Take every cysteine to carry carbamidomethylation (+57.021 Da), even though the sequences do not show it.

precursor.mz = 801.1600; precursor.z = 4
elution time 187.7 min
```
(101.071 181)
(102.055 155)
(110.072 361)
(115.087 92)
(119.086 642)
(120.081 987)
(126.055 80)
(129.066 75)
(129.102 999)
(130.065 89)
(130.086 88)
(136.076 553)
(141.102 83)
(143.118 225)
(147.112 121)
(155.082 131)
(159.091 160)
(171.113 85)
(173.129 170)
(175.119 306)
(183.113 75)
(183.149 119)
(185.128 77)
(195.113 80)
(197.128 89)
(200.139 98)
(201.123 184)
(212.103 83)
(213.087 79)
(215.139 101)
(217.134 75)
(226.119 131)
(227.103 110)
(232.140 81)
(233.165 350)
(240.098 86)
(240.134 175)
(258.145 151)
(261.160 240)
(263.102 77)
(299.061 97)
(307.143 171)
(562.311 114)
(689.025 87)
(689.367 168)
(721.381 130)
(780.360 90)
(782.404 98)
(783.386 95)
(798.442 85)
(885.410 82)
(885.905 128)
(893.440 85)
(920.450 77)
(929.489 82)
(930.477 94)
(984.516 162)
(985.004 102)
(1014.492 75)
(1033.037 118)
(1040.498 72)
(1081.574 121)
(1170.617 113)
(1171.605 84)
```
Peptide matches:
#1 TPGAPESSALQPPPQSSEGLVGALMHVMQKR at M+1 [85%]
#2 TPGAPESSALQ(+0.98)PPPQSSEGLVGALMHVMQKR [5%]
The 1 Da shift has two readings: isotope or deamidation.
Calculated monoisotopic mass: 3199.6118 Da
Bond coverage: 8 of 30
Protein's organism: Homo sapiens
Precursor neutral mass: 3200.611 Da (M+1 peak)
Order not shown by the fragments: T1-Q11, P14-V21, G22-L24, H26-V27, M28-K30
Annotated peaks (best match):
```
(101.071 181) = Imm-Q
(102.055 155) = Imm-E
(110.072 361) = Imm-H
(115.087 92) = ?
(119.086 642) = ?
(120.081 987) = ?
(126.055 80) = ?
(129.066 75) = ?
(129.102 999) = ?
(130.065 89) = ?
(130.086 88) = ?
(136.076 553) = ?
(141.102 83) = ?
(143.118 225) = ?
(147.112 121) = ?
(155.082 131) = ?
(159.091 160) = ?
(171.113 85) = a2
(173.129 170) = ?
(175.119 306) = y1
(183.113 75) = ?
(183.149 119) = ?
(185.128 77) = ?
(195.113 80) = ?
(197.128 89) = ?
(200.139 98) = ?
(201.123 184) = ?
(212.103 83) = ?
(213.087 79) = ?
(215.139 101) = ?
(217.134 75) = ?
(226.119 131) = ?
(227.103 110) = ?
(232.140 81) = ?
(233.165 350) = ?
(240.098 86) = ?
(240.134 175) = ?
(258.145 151) = ?
(261.160 240) = ?
(263.102 77) = ?
(299.061 97) = ?
(307.143 171) = ?
(562.311 114) = y4
(689.025 87) = y19^3+
(689.367 168) = ?
(721.381 130) = y20^3+
(780.360 90) = b9-H2O
(782.404 98) = ?
(783.386 95) = ?
(798.442 85) = y6
(885.410 82) = ?
(885.905 128) = ?
(893.440 85) = b10-H2O
(920.450 77) = ?
(929.489 82) = y7
(930.477 94) = ?
(984.516 162) = y18^2+
(985.004 102) = ?
(1014.492 75) = ?
(1033.037 118) = y19^2+
(1040.498 72) = ?
(1081.574 121) = y20^2+
(1170.617 113) = y10
(1171.605 84) = ?
```

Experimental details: Taxonomy: Homo sapiens. Sample details: material: peripheral blood mononuclear cells; treatment: inflammatory stimulation; extract: nuclear proteins; method: Q Exactive LC-MS/MS. Digestion was done with trypsin. Precursors were fragmented using HCD.